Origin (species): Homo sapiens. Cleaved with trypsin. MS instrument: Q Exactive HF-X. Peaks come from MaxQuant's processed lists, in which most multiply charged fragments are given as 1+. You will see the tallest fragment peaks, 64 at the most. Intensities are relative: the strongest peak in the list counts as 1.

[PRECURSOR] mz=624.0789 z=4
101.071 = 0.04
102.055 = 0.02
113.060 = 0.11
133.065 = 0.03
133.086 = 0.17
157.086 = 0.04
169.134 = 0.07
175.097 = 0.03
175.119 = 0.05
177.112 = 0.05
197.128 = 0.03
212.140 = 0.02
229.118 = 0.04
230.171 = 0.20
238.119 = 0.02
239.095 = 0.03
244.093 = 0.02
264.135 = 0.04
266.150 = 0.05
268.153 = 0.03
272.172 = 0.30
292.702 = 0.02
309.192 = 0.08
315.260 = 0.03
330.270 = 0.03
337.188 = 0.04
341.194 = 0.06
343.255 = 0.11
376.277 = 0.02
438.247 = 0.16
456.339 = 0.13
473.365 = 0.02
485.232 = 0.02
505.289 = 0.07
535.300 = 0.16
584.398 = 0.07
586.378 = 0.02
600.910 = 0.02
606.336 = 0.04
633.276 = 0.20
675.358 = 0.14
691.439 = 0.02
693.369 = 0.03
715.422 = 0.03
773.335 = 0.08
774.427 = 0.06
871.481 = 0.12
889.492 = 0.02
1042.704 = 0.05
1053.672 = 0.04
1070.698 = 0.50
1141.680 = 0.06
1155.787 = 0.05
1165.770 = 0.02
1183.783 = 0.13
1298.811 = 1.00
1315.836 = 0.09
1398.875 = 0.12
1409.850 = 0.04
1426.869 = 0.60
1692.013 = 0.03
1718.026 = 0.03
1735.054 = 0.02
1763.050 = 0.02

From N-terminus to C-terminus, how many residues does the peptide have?
Its length is 17 residues.

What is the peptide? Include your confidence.
[TMT6plex]-ILQEK[TMT6plex]LDQPVS[Phospho]APPS[Phospho]PR
ID confidence: near certain

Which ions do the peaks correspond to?
175.119 = y1 | 272.172 = y2 | 633.276 = y5 | 343.255 = b1 | 456.339 = b2 | 584.398 = b3 | 1070.698 = b5 | 1183.783 = b6 | 1298.811 = b7 | 1426.869 = b8 | 341.194 = y3-H3PO4 | 438.247 = y4-H3PO4 | 535.300 = y5-H3PO4 | 268.153 = y5-H3PO4²⁺ | 606.336 = y6-H3PO4 | 773.335 = y7-H3PO4 | 485.232 = y9-H3PO4²⁺ | 1053.672 = b5-NH3 | 1165.770 = b6-H2O | 1409.850 = b8-NH3 | 1692.013 = b11-H3PO4 | 1763.050 = b12-H3PO4 | 315.260 = a1 | 1042.704 = a5 | 1155.787 = a6 | 1398.875 = a8 | 169.134 = int PV-CO | 197.128 = int PV | 229.118 = int LD | 244.093 = int DQ | 266.150 = int APP | 586.378 = int K[TMT6plex]LD | 715.422 = int EK[TMT6plex]LD | 101.071 = Imm-Q | 102.055 = Imm-E | 230.171 = cleaved tag

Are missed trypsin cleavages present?
1 in total, after K5.

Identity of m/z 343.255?
At m/z 343.255: b1, corresponding to the first residue (I), charge 1+.